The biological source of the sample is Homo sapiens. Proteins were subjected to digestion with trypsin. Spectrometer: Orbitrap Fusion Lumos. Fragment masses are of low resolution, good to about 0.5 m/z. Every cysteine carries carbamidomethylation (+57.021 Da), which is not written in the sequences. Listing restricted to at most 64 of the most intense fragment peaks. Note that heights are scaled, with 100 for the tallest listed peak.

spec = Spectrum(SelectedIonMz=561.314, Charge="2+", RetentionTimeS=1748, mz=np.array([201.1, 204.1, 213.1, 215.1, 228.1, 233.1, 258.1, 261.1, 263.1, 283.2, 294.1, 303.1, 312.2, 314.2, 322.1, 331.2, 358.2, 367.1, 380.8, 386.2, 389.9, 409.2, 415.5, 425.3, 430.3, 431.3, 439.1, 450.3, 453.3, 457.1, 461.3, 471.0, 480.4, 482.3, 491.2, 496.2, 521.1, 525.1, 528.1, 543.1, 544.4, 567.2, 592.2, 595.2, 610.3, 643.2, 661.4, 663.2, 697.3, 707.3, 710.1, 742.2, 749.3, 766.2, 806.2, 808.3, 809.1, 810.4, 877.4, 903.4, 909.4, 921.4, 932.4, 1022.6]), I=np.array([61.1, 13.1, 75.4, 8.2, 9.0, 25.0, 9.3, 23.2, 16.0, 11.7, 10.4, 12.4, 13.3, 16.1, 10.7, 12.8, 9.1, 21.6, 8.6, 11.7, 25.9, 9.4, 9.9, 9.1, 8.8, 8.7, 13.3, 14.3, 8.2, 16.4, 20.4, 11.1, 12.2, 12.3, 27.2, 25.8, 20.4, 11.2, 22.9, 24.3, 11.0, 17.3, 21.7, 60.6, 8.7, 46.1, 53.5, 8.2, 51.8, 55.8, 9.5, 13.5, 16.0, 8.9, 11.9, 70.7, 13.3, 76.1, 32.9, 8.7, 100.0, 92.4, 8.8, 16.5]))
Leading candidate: none found
Measured neutral mass: 1120.613 Da